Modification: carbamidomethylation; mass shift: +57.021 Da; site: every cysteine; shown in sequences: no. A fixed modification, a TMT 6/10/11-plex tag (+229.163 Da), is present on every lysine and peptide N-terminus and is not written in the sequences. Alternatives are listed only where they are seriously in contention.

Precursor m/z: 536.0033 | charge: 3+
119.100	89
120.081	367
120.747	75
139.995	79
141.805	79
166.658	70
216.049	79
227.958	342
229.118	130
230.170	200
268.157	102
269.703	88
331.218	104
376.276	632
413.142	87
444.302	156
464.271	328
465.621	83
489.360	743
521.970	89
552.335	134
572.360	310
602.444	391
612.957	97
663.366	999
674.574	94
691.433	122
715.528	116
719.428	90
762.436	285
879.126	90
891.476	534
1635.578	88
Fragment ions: 376.276 y1, 489.360 y2, 602.444 y3, 715.528 y4, 464.271 b2, 663.366 b4, 762.436 b5, 891.476 b6, 229.118 internal VE, 120.081 imm F, 230.170 cleaved tag
Best candidate: SFAQVEILLK
ID confidence: near certain
Lower-ranked matches: none
Modified residues: only the fixed ones
Molecular formula: C70[13C]8H130N14[15N]2O19
Monoisotopic mass: 1604.9907 Da
Bonds covered: 7 of 9
Neutral mass: 1604.988 Da
Residues whose order the peaks leave open: S1-F2, A3-Q4

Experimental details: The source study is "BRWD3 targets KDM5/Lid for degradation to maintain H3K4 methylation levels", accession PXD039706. Sample organism: Drosophila melanogaster. Recorded for this sample: material: embryos; time: 18-24 h after egg laying; extract: anti-HA immunoprecipitation; mixed conditions: BRWD3-HA IP and Oregon-R control IP, 3 replicates each. Digestion enzyme: trypsin. Recorded with HCD fragmentation (instrument: Orbitrap Fusion).